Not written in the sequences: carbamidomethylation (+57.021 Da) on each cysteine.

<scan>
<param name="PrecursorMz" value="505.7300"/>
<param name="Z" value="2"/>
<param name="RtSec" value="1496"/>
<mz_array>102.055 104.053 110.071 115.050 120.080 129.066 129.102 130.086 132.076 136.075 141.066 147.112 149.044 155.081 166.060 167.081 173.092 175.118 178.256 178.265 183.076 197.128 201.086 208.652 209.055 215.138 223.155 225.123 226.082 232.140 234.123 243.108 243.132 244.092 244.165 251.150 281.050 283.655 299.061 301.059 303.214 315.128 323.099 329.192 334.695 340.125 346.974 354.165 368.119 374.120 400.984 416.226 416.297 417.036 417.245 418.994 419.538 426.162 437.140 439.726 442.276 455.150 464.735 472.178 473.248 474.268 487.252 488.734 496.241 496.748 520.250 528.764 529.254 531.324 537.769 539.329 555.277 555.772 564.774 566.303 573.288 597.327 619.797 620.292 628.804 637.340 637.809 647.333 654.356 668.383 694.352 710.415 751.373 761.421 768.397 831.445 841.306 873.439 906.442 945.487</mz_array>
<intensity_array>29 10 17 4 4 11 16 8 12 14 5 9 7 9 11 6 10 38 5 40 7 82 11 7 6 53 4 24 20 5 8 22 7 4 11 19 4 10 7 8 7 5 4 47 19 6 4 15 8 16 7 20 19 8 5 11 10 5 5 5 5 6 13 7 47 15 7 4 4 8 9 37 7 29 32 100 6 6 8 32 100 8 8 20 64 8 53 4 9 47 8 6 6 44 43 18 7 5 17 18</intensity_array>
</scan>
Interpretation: [Gln->pyro-Glu]-QMMAPHNAK
Posterior probability: 0.90
Precursor mass error: -1.9 ppm; Matched intensity: 7%; Order not shown by the fragments: Q1-M3, P5-A8
Fragment annotation: M immonium at 104.05; H immonium at 110.07; y1-H2O at 129.10; y1-NH3 at 130.09; y1 at 147.11; y5++ at 283.66; b3 at 374.12; y5 at 566.30; y6 at 637.34
Probable second peptide in the scan: NQNDPLPGR [z=2] - y1 at 175.12; y2 at 232.14; b2 at 243.11; y3 at 329.19; y4 at 442.28; b4 at 472.18; y5 at 539.33; y6 at 654.36; y7 at 768.40

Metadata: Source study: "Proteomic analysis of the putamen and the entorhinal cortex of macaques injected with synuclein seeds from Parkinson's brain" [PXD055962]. Putamen and entorhinal cortex patches lysed in RIPA; 5 µg protein short SDS-PAGE, in-gel trypsin digestion, peptide extraction; label-free LC-MS/MS on Orbitrap Fusion Lumos. Experimental condition: organism: Papio (baboon). Digestion protease: trypsin. Fragment spectra were generated by HCD and measured on Orbitrap Fusion Lumos.